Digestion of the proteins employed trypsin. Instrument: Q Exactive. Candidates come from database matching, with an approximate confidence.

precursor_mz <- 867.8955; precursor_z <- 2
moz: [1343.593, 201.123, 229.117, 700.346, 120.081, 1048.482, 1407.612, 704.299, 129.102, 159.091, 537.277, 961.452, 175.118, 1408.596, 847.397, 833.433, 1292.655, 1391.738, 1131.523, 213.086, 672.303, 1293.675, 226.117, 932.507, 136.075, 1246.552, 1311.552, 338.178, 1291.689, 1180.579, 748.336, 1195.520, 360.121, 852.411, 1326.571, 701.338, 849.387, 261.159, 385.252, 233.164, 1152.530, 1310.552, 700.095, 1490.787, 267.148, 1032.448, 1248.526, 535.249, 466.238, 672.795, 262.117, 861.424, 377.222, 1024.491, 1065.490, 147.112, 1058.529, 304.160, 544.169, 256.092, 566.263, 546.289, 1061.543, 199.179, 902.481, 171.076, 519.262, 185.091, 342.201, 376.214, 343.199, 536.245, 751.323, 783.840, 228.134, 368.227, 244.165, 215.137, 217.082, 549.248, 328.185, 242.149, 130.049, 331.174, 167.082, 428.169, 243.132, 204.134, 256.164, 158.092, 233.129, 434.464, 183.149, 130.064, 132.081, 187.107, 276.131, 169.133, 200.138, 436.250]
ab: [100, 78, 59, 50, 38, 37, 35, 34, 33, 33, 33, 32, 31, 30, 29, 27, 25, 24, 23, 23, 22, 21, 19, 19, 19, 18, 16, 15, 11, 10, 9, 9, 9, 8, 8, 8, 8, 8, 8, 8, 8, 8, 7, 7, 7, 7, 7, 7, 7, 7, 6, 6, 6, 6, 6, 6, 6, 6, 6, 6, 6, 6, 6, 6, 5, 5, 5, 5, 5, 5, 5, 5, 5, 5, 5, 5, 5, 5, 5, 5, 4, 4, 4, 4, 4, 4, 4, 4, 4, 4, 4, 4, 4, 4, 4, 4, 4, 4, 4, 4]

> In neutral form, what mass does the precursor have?
Mass (neutral) 1733.776 Da, computed as (m/z − 1.00728) × 2.

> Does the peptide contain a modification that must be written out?
Yes, the peptide bears oxidation on M6.

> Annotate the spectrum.
120.081 → imm. F
136.075 → imm. Y
158.092 → y1-NH3
175.118 → y1
201.123 → a2
229.117 → b2
328.185 → b3
338.178 → y2
360.121 → internal PDM(+15.99)
466.238 → y3
519.262 → y4-H2O
537.277 → y4
672.303 → y11-CH4SO(2+)
700.346 → y5
704.299 → y11(2+)
847.397 → y6
961.452 → y7
1048.482 → y8
1131.523 → y9-CH4SO
1195.520 → y9
1246.552 → y10-CH4SO
1310.552 → y10
1343.593 → y11-CH4SO
1407.612 → y11

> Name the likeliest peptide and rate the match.
DLVPDM(+15.99)SNFYAQYR, confident

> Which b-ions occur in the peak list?
b2 and b3.

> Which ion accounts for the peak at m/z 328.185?
m/z: 328.185 | Ion: b3 | Description: the first 3 residues (DLV), charge 1+